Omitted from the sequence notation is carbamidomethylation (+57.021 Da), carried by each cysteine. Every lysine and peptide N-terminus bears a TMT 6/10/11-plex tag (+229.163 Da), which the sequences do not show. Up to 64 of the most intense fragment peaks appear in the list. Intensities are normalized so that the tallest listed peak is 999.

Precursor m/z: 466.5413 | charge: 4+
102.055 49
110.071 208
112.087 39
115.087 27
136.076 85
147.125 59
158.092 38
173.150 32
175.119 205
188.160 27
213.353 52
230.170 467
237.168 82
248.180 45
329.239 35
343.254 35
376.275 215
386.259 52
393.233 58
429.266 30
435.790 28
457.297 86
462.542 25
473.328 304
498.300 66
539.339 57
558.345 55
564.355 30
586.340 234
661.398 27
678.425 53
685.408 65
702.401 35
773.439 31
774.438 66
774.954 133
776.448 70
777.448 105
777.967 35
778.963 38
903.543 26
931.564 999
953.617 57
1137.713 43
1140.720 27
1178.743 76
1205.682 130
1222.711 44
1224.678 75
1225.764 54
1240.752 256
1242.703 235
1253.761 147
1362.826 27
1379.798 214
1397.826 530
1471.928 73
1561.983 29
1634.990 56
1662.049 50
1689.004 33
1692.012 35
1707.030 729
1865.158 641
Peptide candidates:
#1 LNEVPKNHPK [very high]
Mass error: +0.8 ppm | Matched intensity: 26% | Cleavages seen: 7 of 9 | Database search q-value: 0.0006 | Source protein: Serine/threonine-protein kinase N2 (PKN2, Q16513) | Residues: 279-288 | Species: Homo sapiens | Precursor neutral mass: 1862.136 Da | Order not shown by the fragments: P5-N7
Labelled peaks:
102.055: Imm-E
110.071: Imm-H
230.170: intact tag
237.168: y2^2
343.254: b1
376.275: y1
457.297: b2
473.328: y2
558.345: a3
586.340: b3
685.408: b4
1178.743: y6
1225.764: a7
1253.761: b7

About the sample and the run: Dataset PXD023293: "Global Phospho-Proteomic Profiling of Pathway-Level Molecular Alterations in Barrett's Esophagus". Sample species: Homo sapiens. Sample conditions: material: esophageal biopsy; multiplexed: Barrett's esophagus, paired adjacent normal and non-Barrett's control biopsies. Protease used: trypsin. Measurements were performed with Q Exactive HF-X as the instrument. Processing: isotope clusters collapsed and converted to charge 1; other peaks left as measured.